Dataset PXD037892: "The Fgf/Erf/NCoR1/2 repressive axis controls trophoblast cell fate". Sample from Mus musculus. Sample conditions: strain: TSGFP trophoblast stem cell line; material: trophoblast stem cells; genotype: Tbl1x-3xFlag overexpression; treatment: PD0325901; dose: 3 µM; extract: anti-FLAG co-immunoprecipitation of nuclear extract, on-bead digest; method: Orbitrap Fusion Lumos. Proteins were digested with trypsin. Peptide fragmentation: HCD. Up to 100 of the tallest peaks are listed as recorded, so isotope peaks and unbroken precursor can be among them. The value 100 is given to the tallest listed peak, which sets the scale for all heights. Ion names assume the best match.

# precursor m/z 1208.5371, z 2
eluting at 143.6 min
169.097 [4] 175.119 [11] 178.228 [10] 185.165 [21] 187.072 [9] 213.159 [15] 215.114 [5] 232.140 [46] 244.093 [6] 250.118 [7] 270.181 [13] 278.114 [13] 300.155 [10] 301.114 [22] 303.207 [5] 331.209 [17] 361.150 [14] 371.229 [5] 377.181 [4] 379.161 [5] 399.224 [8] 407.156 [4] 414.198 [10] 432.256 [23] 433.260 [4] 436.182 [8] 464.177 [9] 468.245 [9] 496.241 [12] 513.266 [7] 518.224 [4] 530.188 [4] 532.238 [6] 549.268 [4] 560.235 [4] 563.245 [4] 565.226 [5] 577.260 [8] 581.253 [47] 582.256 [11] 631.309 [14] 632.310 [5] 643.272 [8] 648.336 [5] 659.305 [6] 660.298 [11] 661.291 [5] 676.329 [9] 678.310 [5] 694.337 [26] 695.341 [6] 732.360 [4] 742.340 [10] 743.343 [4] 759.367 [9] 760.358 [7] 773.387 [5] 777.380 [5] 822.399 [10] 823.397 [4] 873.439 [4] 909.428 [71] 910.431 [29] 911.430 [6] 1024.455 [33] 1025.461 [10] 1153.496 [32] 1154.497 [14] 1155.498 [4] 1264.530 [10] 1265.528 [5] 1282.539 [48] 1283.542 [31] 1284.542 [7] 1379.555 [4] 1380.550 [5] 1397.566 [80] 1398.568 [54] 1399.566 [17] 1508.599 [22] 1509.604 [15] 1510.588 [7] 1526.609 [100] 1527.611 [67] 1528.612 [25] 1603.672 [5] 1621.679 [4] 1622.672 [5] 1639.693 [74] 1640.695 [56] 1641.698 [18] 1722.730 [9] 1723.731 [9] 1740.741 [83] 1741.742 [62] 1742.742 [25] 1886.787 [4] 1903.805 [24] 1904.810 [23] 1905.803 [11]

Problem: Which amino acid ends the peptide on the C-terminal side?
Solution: It is arginine (R).

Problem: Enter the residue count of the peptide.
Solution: Its length is 21 residues.

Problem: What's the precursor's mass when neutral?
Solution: Take the m/z, subtract 1.00728, multiply what remains by 2, and you get 2415.060 Da.

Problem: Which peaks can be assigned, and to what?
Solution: 175.119 -> y1 +R, 232.140 -> y2 +G, 331.209 -> y3 +V, 432.256 -> y4 +T, 581.253 -> y5 +C[Methylthio], 694.337 -> y6 +I, 822.399 -> y7 +Q, 909.428 -> y8 +S, 1024.455 -> y9 +D, 1153.496 -> y10 +E, 1282.539 -> y11 +E, 1397.566 -> y12 +D, 1526.609 -> y13 +E, 1639.693 -> y14 +L, 1740.741 -> y15 +T, 1903.805 -> y16 +Y, 213.159 -> b2 +VL, 270.181 -> b3 +G, 399.224 -> b4 +E, 513.266 -> b5 +N, 676.329 -> b6 +Y, 777.380 -> b7 +T, 1722.730 -> b15, 215.114 -> y2-NH3, 563.245 -> y5-H2O, 1264.530 -> y11-H2O, 1379.555 -> y12-H2O, 1380.550 -> y12-NH3, 1508.599 -> y13-H2O, 1621.679 -> y14-H2O, 1622.672 -> y14-NH3, 496.241 -> b5-NH3, 659.305 -> b6-NH3, 759.367 -> b7-H2O, 760.358 -> b7-NH3, 873.439 -> b8-NH3, 185.165 -> a2, 371.229 -> a4, 648.336 -> a6, 187.072 -> GE internal, 244.093 -> EN internal, 250.118 -> NY-CO internal, 278.114 -> NY internal, 300.155 -> LGE internal, 301.114 -> GEN internal, 361.150 -> NYT-H2O internal, 379.161 -> NYT internal, 407.156 -> ENY internal, 414.198 -> LGEN internal, 464.177 -> GENY internal, 433.260 -> y4 iso1, 582.256 -> y5 iso1, 695.341 -> y6 iso1, 823.397 -> y7 iso1, 910.431 -> y8 iso1, 911.430 -> y8 iso2, 1025.461 -> y9 iso1, 1154.497 -> y10 iso1, 1155.498 -> y10 iso2, 1265.528 -> y11-H2O iso1, 1283.542 -> y11 iso1, 1284.542 -> y11 iso2, 1398.568 -> y12 iso1, 1399.566 -> y12 iso2, 1509.604 -> y13-H2O iso1, 1527.611 -> y13 iso1, 1528.612 -> y13 iso2, 1640.695 -> y14 iso1, 1641.698 -> y14 iso2, 1723.731 -> b15 iso1, 1741.742 -> y15 iso1, 1742.742 -> y15 iso2, 1904.810 -> y16 iso1, 1905.803 -> y16 iso2

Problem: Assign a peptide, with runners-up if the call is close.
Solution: VLGENYTLEDEEDSQIC[Methylthio]TVGR
Certainty: 0.99

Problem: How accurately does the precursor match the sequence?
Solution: theoretical_mz=1208.5358; error=+1.1 ppm.

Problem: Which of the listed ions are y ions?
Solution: y1, y2, y3, y4, y5, y6, y7, y8, y9, y10, y11, y12, y13, y14, y15 and y16.